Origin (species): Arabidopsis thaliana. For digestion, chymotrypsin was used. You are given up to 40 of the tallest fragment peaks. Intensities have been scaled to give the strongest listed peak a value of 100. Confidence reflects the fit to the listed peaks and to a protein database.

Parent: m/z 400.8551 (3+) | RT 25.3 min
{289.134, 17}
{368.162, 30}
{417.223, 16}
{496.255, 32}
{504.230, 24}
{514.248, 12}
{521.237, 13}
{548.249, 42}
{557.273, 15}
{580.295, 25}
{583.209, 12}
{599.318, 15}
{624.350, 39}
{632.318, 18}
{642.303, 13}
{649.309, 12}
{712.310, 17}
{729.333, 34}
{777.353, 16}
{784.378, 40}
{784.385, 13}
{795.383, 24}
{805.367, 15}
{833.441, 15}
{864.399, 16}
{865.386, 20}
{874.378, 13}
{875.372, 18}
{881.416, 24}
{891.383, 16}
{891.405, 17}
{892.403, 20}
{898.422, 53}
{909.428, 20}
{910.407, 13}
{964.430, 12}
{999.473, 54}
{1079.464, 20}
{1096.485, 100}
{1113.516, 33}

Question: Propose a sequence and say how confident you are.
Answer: SNTNC(cam)KKYW
Confidence: 99%

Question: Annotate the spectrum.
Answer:
* 289.13 = internal C(cam)K
* 368.16 = y2
* 496.26 = y3
* 548.25 = y8-H2O^2+
* 580.30 = internal C(cam)KKY
* 624.35 = y4
* 784.39 = y5
* 898.42 = y6
* 999.47 = y7
* 1096.49 = y8-NH3
* 1113.52 = y8